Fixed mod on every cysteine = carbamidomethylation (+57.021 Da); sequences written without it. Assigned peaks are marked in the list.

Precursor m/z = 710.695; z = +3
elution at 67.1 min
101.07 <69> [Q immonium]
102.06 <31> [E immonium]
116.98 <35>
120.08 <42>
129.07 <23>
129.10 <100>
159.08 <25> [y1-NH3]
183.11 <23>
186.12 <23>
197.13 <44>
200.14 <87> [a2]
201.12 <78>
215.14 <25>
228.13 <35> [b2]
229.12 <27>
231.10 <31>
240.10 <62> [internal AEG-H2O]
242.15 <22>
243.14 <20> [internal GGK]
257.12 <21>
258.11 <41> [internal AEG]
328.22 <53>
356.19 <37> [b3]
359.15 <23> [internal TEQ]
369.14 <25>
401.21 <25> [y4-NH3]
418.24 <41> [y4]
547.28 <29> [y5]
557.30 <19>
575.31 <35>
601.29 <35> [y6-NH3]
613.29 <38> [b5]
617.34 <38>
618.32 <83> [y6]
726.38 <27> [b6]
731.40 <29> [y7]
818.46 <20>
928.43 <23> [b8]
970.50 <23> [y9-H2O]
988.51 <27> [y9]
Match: NLQQEISDLTEQIAEGGKR[+0.9840] (good, 90%)
Chemical formula: C88H148N26O35; Theoretical neutral mass: 2129.0600 Da; Explained intensity: 54%; Bonds covered: 10 of 18; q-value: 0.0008; Stretches of unproven order: N1-L2, Q4-E5, S7-D8, L9-T10, E11-Q12, G16-R19

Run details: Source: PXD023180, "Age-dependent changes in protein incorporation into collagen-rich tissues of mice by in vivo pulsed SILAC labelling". The sample originates from Mus musculus. Male mice were fed a heavy-lysine SILAC diet for 3-week pulses at different ages (weaning to 7 weeks, with or without a 3-week light chase; 12–15 weeks; 42–45 weeks). The study measured new protein incorporation into cartilage, bone, skin and plasma to follow proteome turnover during skeletal growth and ageing. Experimental condition: treatment: pulsed SILAC heavy lysine diet. Cleavage enzyme: trypsin. The technique used to fragment the peptides was HCD.